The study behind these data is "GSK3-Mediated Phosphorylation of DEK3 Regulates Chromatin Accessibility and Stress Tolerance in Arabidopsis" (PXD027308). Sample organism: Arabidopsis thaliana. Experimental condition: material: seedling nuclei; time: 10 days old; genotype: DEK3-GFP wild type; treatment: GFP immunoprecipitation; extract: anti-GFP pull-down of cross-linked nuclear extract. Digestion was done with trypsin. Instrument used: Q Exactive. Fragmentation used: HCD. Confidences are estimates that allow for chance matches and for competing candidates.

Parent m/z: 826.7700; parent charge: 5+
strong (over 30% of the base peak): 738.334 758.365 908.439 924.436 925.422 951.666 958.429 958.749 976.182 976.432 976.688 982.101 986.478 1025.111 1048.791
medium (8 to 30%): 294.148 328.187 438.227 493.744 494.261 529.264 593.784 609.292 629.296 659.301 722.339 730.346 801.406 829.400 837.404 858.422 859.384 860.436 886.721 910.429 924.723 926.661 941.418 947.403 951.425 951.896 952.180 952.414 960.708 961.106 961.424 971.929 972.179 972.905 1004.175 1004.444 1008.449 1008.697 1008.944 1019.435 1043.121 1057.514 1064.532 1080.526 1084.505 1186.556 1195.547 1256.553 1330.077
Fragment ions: 294.15 = y2, 494.26 = y4, 609.29 = y5, 738.33 = y6, 837.40 = y7, 924.44 = y8, 1080.53 = y10, 1195.55 = y11, 1084.51 = y20++, 886.72 = y24+++, 924.72 = y25+++, 958.43 = y26+++, 982.10 = y27+++, 1025.11 = y28+++, 1048.79 = y29+++, 328.19 = b3, 801.41 = b7, 858.42 = b8, 986.48 = b9, 493.74 = b9++, 1057.51 = b10, 529.26 = b10++, 1186.56 = b11, 593.78 = b11++, 629.30 = b12++, 860.44 = y8-CH4SO, 972.91 = b18-H2O++
Proposed sequence: VEVTKDEGQAEATNMDEDADGKKEQTDDGVSVEDTVM[Oxidation]K
Match confidence: probable
Lower-ranked matches: none found
Modified residues: oxidation on M37 | Precursor mass error: +0.6 ppm | Share of listed intensity explained: 42% | Backbone bonds with an ion: 18 of 37 | Observed mass: 4128.814 Da